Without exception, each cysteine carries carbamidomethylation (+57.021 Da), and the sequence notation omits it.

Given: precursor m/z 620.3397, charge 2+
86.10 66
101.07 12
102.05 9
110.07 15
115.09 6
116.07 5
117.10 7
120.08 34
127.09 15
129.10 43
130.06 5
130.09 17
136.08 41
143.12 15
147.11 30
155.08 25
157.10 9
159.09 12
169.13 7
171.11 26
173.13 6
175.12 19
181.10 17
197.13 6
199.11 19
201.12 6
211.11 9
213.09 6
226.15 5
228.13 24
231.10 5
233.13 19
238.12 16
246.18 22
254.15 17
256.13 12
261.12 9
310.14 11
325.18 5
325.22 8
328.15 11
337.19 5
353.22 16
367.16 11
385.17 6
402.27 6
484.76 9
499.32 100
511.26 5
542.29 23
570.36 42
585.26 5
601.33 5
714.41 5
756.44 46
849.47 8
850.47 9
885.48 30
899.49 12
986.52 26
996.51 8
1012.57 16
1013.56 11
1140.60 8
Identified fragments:
147.11 y1 +K
246.18 y2 +V
402.27 y4 +GV
499.32 y5 +P
570.36 y6 +A
756.44 y7 +W
885.48 y8 +E
986.52 y9 +T
542.29 y10^2 +P
1140.60 y11 +G
157.10 b2 +VG
254.15 b3 +P
130.09 y1-17
484.76 y9-18^2
337.19 b4-18
129.10 a2
226.15 a3
127.09 internal-GP-28
155.08 internal-GP
171.11 internal-PT-28
181.10 internal-PT-18
199.11 internal-PT
213.09 internal-TE-18
231.10 internal-TE
238.12 internal-GPT-18
256.13 internal-GPT
310.14 internal-PTE-18
325.18 internal-APGV
328.15 internal-PTE
353.22 internal-PGVV
385.17 internal-GPTE
585.26 internal-PTEWA
102.05 Imm-E
159.09 Imm-W
Match: VGPTEWAPGVVK (confidence 99%)
PTMs: none
Theoretical neutral mass: 1238.6659 Da
Precursor mass error: -0.9 ppm
Share of listed intensity explained: 62%
Bonds covered: 10 of 11
Protein match: Uncharacterized protein (PHATRDRAFT_45205, B7FWU2)
Residues: 126-137
Measured neutral mass: 1238.665 Da

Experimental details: Source organism: Phaeodactylum tricornutum. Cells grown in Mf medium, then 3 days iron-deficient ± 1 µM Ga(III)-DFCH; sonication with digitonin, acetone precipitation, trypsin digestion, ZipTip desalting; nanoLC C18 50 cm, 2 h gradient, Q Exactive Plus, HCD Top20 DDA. Sample conditions: material: cells. Digestion enzyme: trypsin. Mass spectrometer: Q Exactive Plus.